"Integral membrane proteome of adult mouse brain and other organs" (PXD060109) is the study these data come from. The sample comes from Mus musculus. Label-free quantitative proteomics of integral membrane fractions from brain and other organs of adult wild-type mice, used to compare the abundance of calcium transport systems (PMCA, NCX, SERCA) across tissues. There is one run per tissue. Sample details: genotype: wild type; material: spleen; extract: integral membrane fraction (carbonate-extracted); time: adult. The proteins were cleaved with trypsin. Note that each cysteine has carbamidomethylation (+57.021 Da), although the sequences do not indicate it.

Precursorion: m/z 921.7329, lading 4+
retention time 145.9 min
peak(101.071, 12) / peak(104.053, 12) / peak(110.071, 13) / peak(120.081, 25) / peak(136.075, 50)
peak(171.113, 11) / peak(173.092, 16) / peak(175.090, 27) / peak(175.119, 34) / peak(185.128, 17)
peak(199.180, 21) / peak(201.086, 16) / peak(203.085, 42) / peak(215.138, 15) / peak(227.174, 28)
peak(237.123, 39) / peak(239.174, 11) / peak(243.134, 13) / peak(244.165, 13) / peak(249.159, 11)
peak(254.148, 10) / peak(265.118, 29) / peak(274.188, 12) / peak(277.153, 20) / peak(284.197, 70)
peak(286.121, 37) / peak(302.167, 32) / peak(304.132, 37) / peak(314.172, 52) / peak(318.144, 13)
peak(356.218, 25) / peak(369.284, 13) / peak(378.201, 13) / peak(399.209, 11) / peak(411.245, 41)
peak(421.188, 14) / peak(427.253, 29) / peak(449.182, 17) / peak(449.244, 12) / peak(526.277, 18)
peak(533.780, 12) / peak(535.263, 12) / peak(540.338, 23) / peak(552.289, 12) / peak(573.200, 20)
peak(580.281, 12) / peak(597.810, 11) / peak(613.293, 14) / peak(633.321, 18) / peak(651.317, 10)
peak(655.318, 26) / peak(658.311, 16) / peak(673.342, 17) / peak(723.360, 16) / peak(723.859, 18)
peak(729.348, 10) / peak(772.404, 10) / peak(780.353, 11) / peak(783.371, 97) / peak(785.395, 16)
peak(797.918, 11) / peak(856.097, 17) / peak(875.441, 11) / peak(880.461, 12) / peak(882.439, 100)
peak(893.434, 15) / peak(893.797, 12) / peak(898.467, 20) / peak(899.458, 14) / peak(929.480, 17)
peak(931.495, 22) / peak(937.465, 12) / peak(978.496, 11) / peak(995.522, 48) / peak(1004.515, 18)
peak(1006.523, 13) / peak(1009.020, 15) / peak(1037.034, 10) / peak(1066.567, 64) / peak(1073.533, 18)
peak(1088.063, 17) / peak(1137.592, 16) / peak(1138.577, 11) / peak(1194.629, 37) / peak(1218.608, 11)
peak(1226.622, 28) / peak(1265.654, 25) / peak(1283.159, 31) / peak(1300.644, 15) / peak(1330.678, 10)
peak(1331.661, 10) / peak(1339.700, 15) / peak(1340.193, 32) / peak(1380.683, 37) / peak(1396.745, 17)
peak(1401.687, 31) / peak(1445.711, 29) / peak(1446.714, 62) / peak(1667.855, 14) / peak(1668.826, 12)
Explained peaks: 882.439: y7 | 783.371: y6 | 284.197: internal-ALV | 1066.567: y9 | 314.172: internal-LAE | 136.075: immonium Y | 995.522: y8 | 203.085: b2 | 411.245: y3 | 237.123: internal-TY-CO | 304.132: b3 | 1380.683: y13 | 1194.629: y11 | 286.121: b3-H2O | 175.119: y1 | 1340.193: y25^2 isotope | 1283.159: y24^2 | 427.253: internal-LAEL | 265.118: internal-TY | 227.174: internal-LL | 1226.622: y23^2 | 175.090: a2 | 655.318: y5 | 356.218: internal-ELL | 1265.654: y12 | 931.495: y18-H2O^2 | 199.180: internal-LL-CO | 277.153: internal-YL | 633.321: y12^2 | 526.277: y4 | 449.182: b4-H2O | 1088.063: y21^2 | 185.128: internal-LA | 201.086: internal-AE | 1137.592: y10 | 173.092: internal-AT | 1339.700: y25^2 | 893.434: b8 | 215.138: internal-IT | 1009.020: y19^2 | 1667.855: b15 | 378.201: internal-TYL | 243.134: internal-EL | 1006.523: b9 | 110.071: immonium H | 580.281: b5 | 101.071: immonium Q | 104.053: immonium M | 274.188: y2 | 533.780: y9^2 | 780.353: b7 | 249.159: internal-YL-CO | 875.441: b8-H2O | 978.496: y8-NH3 | 597.810: y11^2 | 1330.678: y25-H2O^2 | 651.317: b6
Best hit: MATYLAELLILNYGTHVITSVDAGAALVQEDHVR
Est. probability: 99%
Competing matches: none
Modifications: none | Elemental formula: C164H263N43O51S | Monoisotopic mass: 3682.9029 Da | Precursor mass error: -0.1 ppm | Matched intensity: 68% | Bonds covered: 24 of 33 | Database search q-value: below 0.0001 | Organism: Mus musculus | Precursor neutral mass: 3682.902 Da